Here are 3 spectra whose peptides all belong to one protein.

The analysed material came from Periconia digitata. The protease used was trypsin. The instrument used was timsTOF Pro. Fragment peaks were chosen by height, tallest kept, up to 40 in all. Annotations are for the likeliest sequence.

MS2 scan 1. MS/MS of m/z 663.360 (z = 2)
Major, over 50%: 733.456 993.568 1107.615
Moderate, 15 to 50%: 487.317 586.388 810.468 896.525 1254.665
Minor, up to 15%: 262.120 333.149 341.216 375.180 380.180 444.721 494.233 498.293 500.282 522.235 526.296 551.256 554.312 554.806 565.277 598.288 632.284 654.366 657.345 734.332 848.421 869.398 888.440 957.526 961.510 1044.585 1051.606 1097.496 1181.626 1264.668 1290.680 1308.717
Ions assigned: 487.32 (y(5)), 586.39 (y(6)), 733.46 (y(7)), 896.53 (y(8)), 993.57 (y(9)), 1107.62 (y(11)), 554.31 (y(11)^2), 1254.67 (y(12)), 333.15 (b(4)), 654.37 (p-H2O^2), 341.22 (internal GAVI)
Proposed peptide: AFGGPYFVGAVIK
Confidence: almost certain, 99%
Alternative assignments: none found

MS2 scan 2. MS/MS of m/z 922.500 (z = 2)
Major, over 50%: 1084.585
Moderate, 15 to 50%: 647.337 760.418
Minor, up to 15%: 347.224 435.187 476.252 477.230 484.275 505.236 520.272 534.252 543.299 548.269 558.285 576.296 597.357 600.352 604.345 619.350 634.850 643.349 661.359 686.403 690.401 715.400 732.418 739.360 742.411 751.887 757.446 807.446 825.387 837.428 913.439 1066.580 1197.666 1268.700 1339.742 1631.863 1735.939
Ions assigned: 347.22 (y(3)), 686.40 (y(6)), 757.45 (y(7)), 1084.59 (y(10)), 1197.67 (y(11)), 1268.70 (y(12)), 634.85 (y(12)^2), 1339.74 (y(13)), 1631.86 (y(15)), 576.30 (b(5)), 647.34 (b(6)), 760.42 (b(7)), 1066.58 (y(10)-H2O), 661.36 (y(13)-H2O^2), 558.29 (b(5)-H2O), 742.41 (b(7)-H2O), 435.19 (internal EYAA), 477.23 (internal LEYA)
Proposed peptide: VLEYAALPTEAPEIISK
Confidence: almost certain, 99%
Alternative assignments: none found

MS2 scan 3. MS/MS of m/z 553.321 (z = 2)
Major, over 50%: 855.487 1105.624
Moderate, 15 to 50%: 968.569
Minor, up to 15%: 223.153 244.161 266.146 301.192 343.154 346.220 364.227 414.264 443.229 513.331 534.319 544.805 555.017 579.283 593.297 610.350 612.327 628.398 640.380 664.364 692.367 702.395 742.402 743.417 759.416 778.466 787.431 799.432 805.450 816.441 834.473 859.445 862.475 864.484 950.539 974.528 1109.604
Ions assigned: 244.16 (y(2)), 414.26 (y(4)), 513.33 (y(5)), 742.40 (y(7)), 855.49 (y(8)), 968.57 (y(9)), 364.23 (b(3)), 593.30 (b(5)), 692.37 (b(6)), 805.45 (b(7)), 862.48 (b(8)), 610.35 (y(6)-NH3), 346.22 (b(3)-H2O), 787.43 (b(7)-H2O), 223.15 (a(2)), 834.47 (a(8)), 544.81 (p-NH3^2), 1105.62 (p)
Proposed peptide: HLIDNVLGPK
Confidence: almost certain, 99%
Alternative assignments: none found

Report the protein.
Multidrug resistance-associated protein 1 (PDIGIT_LOCUS6457, A0A9W4UDL6).